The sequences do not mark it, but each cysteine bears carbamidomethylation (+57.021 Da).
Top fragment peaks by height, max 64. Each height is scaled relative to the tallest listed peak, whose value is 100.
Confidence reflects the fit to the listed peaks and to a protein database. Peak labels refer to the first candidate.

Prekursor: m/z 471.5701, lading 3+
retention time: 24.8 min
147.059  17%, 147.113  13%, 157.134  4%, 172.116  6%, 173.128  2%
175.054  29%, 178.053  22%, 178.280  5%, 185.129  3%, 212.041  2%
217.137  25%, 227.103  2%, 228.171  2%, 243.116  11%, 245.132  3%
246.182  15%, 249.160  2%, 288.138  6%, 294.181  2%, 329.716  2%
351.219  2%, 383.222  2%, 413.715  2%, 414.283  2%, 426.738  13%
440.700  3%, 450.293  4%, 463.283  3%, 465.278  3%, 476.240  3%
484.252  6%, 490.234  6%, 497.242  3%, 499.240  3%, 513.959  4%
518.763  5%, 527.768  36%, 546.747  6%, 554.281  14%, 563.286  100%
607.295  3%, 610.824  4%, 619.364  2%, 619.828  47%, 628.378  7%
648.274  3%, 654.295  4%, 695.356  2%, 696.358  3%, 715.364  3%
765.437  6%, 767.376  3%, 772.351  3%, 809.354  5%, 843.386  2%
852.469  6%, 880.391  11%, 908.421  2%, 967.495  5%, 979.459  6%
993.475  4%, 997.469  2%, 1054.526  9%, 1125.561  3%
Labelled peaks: 147.113 y1 +K, 246.182 y2 +V, 628.378 y5 +RPE, 765.437 y6 +H, 383.222 y6^2, 852.469 y7 +S, 426.738 y7^2, 967.495 y8 +D, 484.252 y8^2, 1054.526 y9 +S, 527.768 y9^2, 1125.561 y10 +A, 563.286 y10^2, 619.828 y11^2 +I, 175.054 b1 +(+43.01)-M, 288.138 b2 +I, 228.171 y2-H2O, 518.763 y9-H2O^2, 554.281 y10-H2O^2, 610.824 y11-H2O^2, 147.059 a1, 157.134 int IA-CO, 185.129 int IA, 227.103 int PE
Peptide matches:
1. (+43.01)-MIASDSHRPEVK - strong
Modified residues: carbamylation on the N-terminus; Chemical formula: C58H97N19O20S; Calculated mass: 1411.6878 Da; Precursor error: +0.5 ppm; Bonds covered: 9 of 11

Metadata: Species in the dataset: Homo sapiens and Mus musculus. Recorded for this sample: genotype: JMJD5 wild type. The proteins had been digested by trypsin. Acquired on Orbitrap Fusion Lumos with HCD.